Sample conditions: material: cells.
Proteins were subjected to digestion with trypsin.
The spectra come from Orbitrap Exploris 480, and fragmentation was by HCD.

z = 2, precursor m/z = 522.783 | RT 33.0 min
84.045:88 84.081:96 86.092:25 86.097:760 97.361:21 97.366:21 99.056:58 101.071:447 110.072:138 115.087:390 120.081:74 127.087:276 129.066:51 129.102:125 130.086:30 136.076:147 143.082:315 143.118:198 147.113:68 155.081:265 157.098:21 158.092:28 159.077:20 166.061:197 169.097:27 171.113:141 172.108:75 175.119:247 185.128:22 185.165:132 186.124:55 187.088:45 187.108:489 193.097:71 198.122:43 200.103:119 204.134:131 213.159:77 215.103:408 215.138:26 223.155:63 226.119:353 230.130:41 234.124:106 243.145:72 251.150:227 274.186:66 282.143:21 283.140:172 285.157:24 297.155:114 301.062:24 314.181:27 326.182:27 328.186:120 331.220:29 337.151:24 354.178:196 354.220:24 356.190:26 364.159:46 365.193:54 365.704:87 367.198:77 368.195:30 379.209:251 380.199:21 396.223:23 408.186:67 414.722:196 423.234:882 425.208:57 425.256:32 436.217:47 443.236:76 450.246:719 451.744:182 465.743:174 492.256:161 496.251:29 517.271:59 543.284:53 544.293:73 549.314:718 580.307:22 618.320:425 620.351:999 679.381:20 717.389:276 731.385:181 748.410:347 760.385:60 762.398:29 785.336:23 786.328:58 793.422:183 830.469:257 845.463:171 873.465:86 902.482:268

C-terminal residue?
Arginine, i.e. R.

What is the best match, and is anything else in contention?
AAGPQAVAGFR
Estimated confidence: confident, 99%

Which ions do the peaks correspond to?
* 620.351 = y6+
* 423.234 = y8++
* 450.246 = y4+
* 549.314 = y5+
* 101.071 = immonium Q
* 115.087 = a2+
* 226.119 = int PQ
* 748.410 = y7+
* 143.082 = b2+
* 127.087 = int GP-CO
* 902.482 = y9+
* 155.081 = int GP
* 379.209 = y3+
* 175.119 = y1+
* 143.118 = int AV-CO
* 354.178 = int AGPQ
* 414.722 = y8-NH3++
* 451.744 = y9++
* 731.385 = y7-NH3+
* 283.140 = int GPQ
* 845.463 = y8+
* 171.113 = int AV
* 200.103 = b3+
* 297.155 = b4+
* 84.045 = immonium Q-NH3
* 443.236 = y9-NH3++
* 172.108 = a3+
* 120.081 = immonium F
* 408.186 = b5-NH3+
* 129.066 = int AG
* 198.122 = int PQ-CO
* 496.251 = b6+
* 158.092 = y1-NH3+
* 396.223 = int PQAV
Probably mixed in: DVLVTNEVR, 2+, precursor 522.79. Ions: b2+ 215.103, y2+ 274.186, b3+ 328.186, y4+ 517.271, y5+ 618.320, y6+ 717.389, y7+ 830.469